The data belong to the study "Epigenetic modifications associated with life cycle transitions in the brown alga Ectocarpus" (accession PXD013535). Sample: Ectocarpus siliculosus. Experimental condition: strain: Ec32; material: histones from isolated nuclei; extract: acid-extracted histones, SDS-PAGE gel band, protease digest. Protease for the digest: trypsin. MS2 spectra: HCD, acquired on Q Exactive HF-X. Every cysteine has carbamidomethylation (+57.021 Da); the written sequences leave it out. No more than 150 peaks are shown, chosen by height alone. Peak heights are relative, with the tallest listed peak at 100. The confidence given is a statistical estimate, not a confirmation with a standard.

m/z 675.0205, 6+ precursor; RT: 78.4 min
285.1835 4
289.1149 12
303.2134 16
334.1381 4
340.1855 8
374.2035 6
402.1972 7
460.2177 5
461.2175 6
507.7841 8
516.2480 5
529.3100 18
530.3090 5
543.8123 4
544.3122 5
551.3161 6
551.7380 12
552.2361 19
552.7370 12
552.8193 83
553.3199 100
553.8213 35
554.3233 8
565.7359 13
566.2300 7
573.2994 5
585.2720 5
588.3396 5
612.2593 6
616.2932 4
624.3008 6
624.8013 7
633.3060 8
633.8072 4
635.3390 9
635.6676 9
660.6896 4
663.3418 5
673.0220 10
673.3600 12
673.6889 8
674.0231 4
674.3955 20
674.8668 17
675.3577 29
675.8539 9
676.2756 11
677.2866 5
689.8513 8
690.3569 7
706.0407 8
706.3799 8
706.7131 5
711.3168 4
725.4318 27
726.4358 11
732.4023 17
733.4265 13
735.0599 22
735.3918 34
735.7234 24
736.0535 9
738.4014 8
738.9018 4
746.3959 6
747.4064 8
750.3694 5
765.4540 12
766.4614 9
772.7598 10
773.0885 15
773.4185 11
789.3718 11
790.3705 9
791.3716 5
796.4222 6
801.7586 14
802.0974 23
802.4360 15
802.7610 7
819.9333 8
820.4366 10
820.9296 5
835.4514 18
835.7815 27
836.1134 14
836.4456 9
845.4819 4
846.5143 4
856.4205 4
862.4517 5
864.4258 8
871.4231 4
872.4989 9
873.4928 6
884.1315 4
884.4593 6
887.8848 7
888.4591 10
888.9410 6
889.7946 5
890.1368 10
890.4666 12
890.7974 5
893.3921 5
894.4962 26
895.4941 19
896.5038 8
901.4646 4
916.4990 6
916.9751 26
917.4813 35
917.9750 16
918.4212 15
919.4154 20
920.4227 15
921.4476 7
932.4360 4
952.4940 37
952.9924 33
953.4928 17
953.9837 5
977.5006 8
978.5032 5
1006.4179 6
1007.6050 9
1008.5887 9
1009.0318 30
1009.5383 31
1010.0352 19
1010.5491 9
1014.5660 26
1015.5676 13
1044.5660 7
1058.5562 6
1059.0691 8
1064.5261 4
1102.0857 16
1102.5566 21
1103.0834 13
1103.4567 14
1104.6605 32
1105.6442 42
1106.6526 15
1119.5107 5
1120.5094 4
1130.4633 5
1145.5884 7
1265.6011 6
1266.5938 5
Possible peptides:
* SSNINGKLSYSNLYTSISVLAGHYASYGPKFPVPEKR | 99%
Mods: none
Formula: C184H282N48O55
Theoretical neutral mass: 4044.0745 Da
Bonds covered: 22 of 36
Protein: Photosystem II 11 kDa protein (PSB, D8LJ72)
Location: 151-187
Taxon: Ectocarpus siliculosus
Precursor neutral mass: 4044.079 Da
Order not shown by the fragments: S1-N3, G6-S9, S11-N12, A25-K30, P32-V33, P34-E35, K36-R37
Fragment assignments: 303.2134 y2 | 529.3100 y4 | 725.4318 y6 | 872.4989 y7 | 738.4014 y13++ | 819.9333 y14++ | 888.4591 y15++ | 916.9751 y16++ | 952.4940 y17++ | 635.3390 y17+++ | 1009.0318 y18++ | 673.0220 y18+++ | 1058.5562 y19++ | 706.0407 y19+++ | 1102.0857 y20++ | 735.0599 y20+++ | 772.7598 y21+++ | 801.7586 y22+++ | 835.4514 y23+++ | 289.1149 b3 | 402.1972 b4 | 516.2480 b5 | 901.4646 b9 | 1064.5261 b10 | 1265.6011 b12 | 633.3060 b12++ | 689.8513 b13++ | 796.4222 b8-H2O | 624.3008 b12-H2O++ | 624.8013 b12-NH3++ | 856.4205 b16-H2O++ | 374.2035 a4 | 551.3161 PVPEK internal | 530.3090 y4 iso1 | 633.8072 b12++ iso1 | 635.6676 y17+++ iso1 | 673.3600 y18+++ iso1 | 673.6889 y18+++ iso2 | 674.0231 y18+++ iso3 | 690.3569 b13++ iso1 | 706.3799 y19+++ iso1 | 706.7131 y19+++ iso2 | 726.4358 y6 iso1 | 735.3918 y20+++ iso1 | 735.7234 y20+++ iso2 | 736.0535 y20+++ iso3 | 738.9018 y13++ iso1 | 773.0885 y21+++ iso1 | 773.4185 y21+++ iso2 | 802.0974 y22+++ iso1 | 802.4360 y22+++ iso2 | 820.4366 y14++ iso1 | 835.7815 y23+++ iso1 | 836.1134 y23+++ iso2 | 836.4456 y23+++ iso3 | 917.4813 y16++ iso1 | 917.9750 y16++ iso2 | 952.9924 y17++ iso1 | 953.4928 y17++ iso2 | 1009.5383 y18++ iso1 | 1010.0352 y18++ iso2 | 1266.5938 b12 iso1